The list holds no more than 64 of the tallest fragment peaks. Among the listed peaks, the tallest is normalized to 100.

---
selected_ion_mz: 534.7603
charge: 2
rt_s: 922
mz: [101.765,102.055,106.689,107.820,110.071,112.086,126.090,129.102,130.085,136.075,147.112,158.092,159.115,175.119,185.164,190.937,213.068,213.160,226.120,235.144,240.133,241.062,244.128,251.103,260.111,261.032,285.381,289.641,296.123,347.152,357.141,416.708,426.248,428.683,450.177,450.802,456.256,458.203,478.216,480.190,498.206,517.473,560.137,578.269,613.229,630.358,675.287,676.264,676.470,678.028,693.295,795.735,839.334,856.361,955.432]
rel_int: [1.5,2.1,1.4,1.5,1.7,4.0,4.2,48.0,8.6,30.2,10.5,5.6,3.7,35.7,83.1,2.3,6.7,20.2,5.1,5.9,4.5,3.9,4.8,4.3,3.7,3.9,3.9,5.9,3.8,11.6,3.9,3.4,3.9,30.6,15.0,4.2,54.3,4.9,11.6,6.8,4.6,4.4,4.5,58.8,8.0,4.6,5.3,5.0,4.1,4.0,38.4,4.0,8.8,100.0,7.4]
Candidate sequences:
1. LVYDKC[Carbamidomethyl]DR [confident, 99%]
Mods: carbamidomethylation on C6
Molecular formula: C45H73N13O15S
Backbone bonds with an ion: 6 of 7
Observed mass: 1067.506 Da
Stretches of unproven order: C6-D7
Annotated peaks: 175.119 (y1); 450.177 (y3); 578.269 (y4); 289.641 (y4^2); 693.295 (y5); 347.152 (y5^2); 856.361 (y6); 428.683 (y6^2); 955.432 (y7); 478.216 (y7^2); 213.160 (b2); 158.092 (y1-NH3); 675.287 (y5-H2O); 676.264 (y5-NH3); 839.334 (y6-NH3); 185.164 (a2); 244.128 (int(DK)); 112.086 (immonium R-NH3); 136.075 (immonium Y)

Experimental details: Recorded for this sample: run type: standard. The peptide ions were fragmented by HCD. The sample consists of synthetic peptides.